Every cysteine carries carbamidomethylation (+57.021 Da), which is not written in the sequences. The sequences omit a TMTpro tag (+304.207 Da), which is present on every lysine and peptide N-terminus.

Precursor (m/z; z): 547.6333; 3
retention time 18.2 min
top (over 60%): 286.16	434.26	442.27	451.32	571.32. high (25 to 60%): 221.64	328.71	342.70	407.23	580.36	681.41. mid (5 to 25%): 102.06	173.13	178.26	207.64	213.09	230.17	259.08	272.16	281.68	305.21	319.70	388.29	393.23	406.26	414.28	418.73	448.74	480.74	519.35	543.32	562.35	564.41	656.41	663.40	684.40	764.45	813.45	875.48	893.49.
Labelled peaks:
451.32: y1
580.36: y2
681.41: y3
442.27: b1
221.64: b1++
571.32: b2
286.16: b2++
684.40: b3
342.70: b3++
813.45: b4
407.23: b4++
480.74: b5++
562.35: y2-H2O
281.68: y2-H2O++
663.40: y3-H2O
764.45: y4-CH4SO
893.49: y5-CH4SO
414.28: a1
543.32: a2
656.41: a3
102.06: E immonium
305.21: cleaved tag
Possible peptides: {"HEIEM[+15.9949]TEK": "99%"}
Calculated monoisotopic mass: 1639.8737 Da | Mass error: +2.7 ppm | Source protein: Laminin subunit alpha-2 (Lama2, Q60675) | Species: Mus musculus | Order not shown by the fragments: none

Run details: The sample derives from Mus musculus. Sample conditions: material: heart. Digestion enzyme: trypsin. For these measurements the instrument was Orbitrap Fusion Lumos and fragmentation was done by HCD.